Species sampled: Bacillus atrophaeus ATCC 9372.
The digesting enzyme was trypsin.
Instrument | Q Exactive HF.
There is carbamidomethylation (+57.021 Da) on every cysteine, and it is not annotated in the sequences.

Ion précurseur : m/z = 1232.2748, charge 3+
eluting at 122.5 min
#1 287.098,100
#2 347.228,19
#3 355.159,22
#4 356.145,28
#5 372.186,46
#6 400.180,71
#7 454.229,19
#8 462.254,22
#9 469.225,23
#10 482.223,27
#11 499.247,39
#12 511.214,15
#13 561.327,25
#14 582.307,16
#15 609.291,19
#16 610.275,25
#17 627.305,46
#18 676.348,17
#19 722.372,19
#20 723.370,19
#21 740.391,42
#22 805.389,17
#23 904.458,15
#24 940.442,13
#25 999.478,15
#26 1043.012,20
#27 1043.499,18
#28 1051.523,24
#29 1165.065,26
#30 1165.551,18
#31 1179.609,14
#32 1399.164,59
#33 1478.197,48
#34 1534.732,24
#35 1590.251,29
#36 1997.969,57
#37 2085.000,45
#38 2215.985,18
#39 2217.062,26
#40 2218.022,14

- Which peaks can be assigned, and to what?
  y3 +LSK = 347.228, y4 +D = 462.254, y5 +V = 561.327, y6 +D = 676.348, y7 +E = 805.389, y8 +V = 904.458, y9 +F = 1051.523, y10 +K = 1179.609, y17 = 1997.969, y17^2 = 999.478, y18 +S = 2085.000, y18^2 = 1043.012, y20^2 +LM = 1165.065, y24^2 = 1399.164, y26^2 +GT = 1478.197, y27^2 +I = 1534.732, b3 +DGN = 287.098, b4 +I = 400.180, b5 +V = 499.247, b6 +Q = 627.305, b7 +I = 740.391, y28-NH3^2 = 1590.251, b5-NH3 = 482.223, b6-H2O = 609.291, b6-NH3 = 610.275, b7-H2O = 722.372, b7-NH3 = 723.370, a4 = 372.186, internal PEE = 356.145, internal PEEI = 469.225, internal PEEIL = 582.307

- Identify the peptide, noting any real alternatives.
  DGNIVQIGTPEEILMSPSNEYVEKFVEDVDLSK
Confidence: 99%

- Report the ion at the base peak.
  m/z 287.098 is assigned as b3, that is, the first 3 residues (DGN), charge 1+.